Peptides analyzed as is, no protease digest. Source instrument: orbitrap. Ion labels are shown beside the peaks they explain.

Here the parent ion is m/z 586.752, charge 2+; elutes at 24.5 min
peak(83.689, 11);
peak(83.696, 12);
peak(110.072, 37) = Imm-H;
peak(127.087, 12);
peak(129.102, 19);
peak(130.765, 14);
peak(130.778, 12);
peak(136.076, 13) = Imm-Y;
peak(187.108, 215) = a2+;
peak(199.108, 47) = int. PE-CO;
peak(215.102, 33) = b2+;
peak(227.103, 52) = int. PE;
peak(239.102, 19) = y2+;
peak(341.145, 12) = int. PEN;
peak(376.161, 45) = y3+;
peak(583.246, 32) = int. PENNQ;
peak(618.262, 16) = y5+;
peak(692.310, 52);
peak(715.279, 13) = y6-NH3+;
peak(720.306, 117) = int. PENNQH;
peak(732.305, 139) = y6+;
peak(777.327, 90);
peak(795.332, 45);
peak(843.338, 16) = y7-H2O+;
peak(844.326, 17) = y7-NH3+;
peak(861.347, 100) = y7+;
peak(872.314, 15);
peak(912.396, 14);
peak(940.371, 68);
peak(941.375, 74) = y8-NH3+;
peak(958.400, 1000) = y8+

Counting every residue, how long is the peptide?
A total of 10 residues.

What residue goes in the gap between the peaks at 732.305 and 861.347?
Taking the difference yields 129.042, in agreement with glutamate (E), residue mass 129.043.

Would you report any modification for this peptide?
Nope.

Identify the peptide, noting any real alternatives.
1. DVPENNQHGY (prob. 99%)